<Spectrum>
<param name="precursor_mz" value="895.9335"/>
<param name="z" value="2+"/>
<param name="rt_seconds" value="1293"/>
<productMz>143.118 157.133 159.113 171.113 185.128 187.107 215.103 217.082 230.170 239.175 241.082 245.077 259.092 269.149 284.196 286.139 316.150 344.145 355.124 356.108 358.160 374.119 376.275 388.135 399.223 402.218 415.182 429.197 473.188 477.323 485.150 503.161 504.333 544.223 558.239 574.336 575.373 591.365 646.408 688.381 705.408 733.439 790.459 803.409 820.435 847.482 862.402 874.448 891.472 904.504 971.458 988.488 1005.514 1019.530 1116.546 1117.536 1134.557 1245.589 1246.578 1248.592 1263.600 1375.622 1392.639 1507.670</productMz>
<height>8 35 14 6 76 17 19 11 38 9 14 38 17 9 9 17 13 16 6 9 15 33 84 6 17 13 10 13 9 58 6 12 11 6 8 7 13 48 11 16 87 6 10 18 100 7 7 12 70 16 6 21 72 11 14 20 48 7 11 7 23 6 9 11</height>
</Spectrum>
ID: LAVDEEENADNNTK(+229.16), probability 99%
Modifications: a TMT 6/10/11-plex tag on K14; Chemical formula: C70[13C]4H120N19[15N]O31; Precursor mass error: -0.5 ppm; Explained intensity: 84%; Bond coverage: 12 of 13; Protein's organism: Homo sapiens; Measured neutral mass: 1789.852 Da; Order taken from the database: L1-A2
Marked peaks: 376.275 -> y1, 477.323 -> y2, 591.365 -> y3, 705.408 -> y4, 820.435 -> y5, 891.472 -> y6, 1005.514 -> y7, 1134.557 -> y8, 1263.600 -> y9, 1392.639 -> y10, 1507.670 -> y11, 185.128 -> b2, 284.196 -> b3, 399.223 -> b4, 574.336 -> y3-17, 688.381 -> y4-17, 803.409 -> y5-17, 874.448 -> y6-17, 988.488 -> y7-17, 1116.546 -> y8-18, 1117.536 -> y8-17, 1245.589 -> y9-18, 1246.578 -> y9-17, 1375.622 -> y10-17, 157.133 -> a2, 143.118 -> int(AV-28), 171.113 -> int(AV), 187.107 -> int(VD-28), 215.103 -> int(VD), 217.082 -> int(DE-28), 241.082 -> int(EE-18), 245.077 -> int(DE), 259.092 -> int(EE), 286.139 -> int(AVD), 344.145 -> int(VDE), 356.108 -> int(DEE-18), 374.119 -> int(DEE), 388.135 -> int(EEE), 415.182 -> int(AVDE), 473.188 -> int(VDEE), 503.161 -> int(DEEE), 230.170 -> whole tag

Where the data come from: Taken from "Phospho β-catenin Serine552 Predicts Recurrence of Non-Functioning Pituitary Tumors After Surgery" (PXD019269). Sample source (organism): Homo sapiens. Phosphoproteomic comparison of non-functioning pituitary neuroendocrine tumours grouped as non-invasive/non-recurrent, invasive and recurrent, aiming to find phosphorylation markers of recurrence after surgery. Tumour lysates were pooled per subgroup, TMT 4-plex labelled, combined, fractionated into 12 fractions and each fraction run in duplicate. The sample: material: pituitary tumour tissue; clinical group: non-functioning pituitary tumour; extract: TiO2 phosphopeptide enrichment; tmt channels: non-invasive/non-recurrent (126), invasive (127, 129), recurrent (130); fraction: bRPLC fraction 12. The proteins had been digested by trypsin. Spectra were acquired by HCD fragmentation; the instrument was LTQ Orbitrap.